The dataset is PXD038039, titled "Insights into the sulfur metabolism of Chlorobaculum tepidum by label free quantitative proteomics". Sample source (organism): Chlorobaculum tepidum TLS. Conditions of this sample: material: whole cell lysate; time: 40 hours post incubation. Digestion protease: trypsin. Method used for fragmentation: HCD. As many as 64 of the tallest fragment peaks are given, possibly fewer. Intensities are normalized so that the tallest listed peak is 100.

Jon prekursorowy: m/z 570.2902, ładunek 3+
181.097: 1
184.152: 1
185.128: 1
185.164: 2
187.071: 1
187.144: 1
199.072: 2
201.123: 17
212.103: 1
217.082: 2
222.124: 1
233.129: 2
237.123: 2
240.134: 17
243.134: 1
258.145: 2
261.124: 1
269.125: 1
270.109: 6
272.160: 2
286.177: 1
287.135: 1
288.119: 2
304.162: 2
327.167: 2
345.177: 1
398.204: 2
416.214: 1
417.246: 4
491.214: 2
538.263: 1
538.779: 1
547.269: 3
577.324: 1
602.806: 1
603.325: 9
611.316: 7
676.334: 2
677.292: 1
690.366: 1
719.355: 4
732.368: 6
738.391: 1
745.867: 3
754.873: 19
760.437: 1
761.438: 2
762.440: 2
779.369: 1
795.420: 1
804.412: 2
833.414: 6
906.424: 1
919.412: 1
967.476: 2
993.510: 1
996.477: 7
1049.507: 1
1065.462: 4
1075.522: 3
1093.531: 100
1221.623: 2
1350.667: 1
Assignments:
- y2, 304.16
- y3, 417.25
- y4, 603.33
- y5, 732.37
- y6, 833.41
- y7, 996.48
- y8, 1093.53
- y8 2+, 547.27
- y9, 1221.62
- y9 2+, 611.32
- y10, 1350.67
- y11 2+, 719.36
- y12 2+, 754.87
- b2, 201.12
- b3, 272.16
- y2-NH3, 287.14
- y8-H2O, 1075.52
- y8-H2O 2+, 538.26
- y9-NH3 2+, 602.81
- y12-H2O 2+, 745.87
- int IA, 185.13
- int SE-H2O, 199.07
- int SE, 217.08
- int PY-CO, 233.13
- int EK-H2O, 240.13
- int IE, 243.13
- int EK, 258.15
- int PY, 261.12
- int ASE-H2O, 270.11
- int ASE, 288.12
- int SEK-H2O, 327.17
- int SEK, 345.18
- int ASEK, 416.21
- int PYTE, 491.21
- int PYTEW, 677.29
Top candidate: SIASEKPYTEWIER
Chance of being right: 99%
Formula: C77H117N19O25
Matched intensity: 85%
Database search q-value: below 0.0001
Source protein: Glutamate synthase [NADPH] large chain (gltB, Q8KFC6)
Location: 436-449
Taxon: Chlorobaculum tepidum
Precursor neutral mass: 1707.849 Da